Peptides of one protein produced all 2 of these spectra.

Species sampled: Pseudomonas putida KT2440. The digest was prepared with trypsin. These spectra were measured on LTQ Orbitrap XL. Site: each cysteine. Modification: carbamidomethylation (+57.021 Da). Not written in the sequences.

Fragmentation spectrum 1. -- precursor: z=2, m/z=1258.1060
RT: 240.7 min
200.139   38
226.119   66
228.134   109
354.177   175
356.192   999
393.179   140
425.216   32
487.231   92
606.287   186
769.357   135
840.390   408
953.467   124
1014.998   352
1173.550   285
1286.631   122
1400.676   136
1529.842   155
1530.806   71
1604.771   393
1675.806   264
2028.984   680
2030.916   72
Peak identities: 200.139: a2, 226.119: internal PQ, 228.134: b2, 354.177: internal PQQ, 356.192: b3, 393.179: y3, 487.231: b4, 606.287: y5, 769.357: y6, 840.390: b7, 953.467: y8, 1014.998: y18 2+, 1173.550: y10, 1286.631: y11, 1400.676: y12, 1604.771: y14, 1675.806: b15, 2028.984: y18
Match: NLQMPQQAGFNLGYIAYNVMDK
Probability correct: 99%

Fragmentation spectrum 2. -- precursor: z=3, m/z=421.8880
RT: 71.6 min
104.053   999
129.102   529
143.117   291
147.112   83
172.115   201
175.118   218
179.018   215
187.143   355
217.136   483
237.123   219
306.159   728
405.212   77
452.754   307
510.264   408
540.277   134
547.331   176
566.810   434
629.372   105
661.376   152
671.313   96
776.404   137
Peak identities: 104.053: imm. M, 129.102: y1-H2O, 147.112: y1, 217.136: a2, 452.754: y7 2+, 510.264: y8 2+, 547.331: y4, 566.810: y9 2+, 661.376: y5, 776.404: y6
Match: MLDKDNPFRK
Probability correct: 99%

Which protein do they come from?
Dipeptide ABC transporter-periplasmic binding protein (dppA-III, Q88PG5).

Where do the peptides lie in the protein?
MLDKDNPFRK (122-131), NLQMPQQAGFNLGYIAYNVMDK (279-300).

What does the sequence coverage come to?
32 out of 541 residues (6%).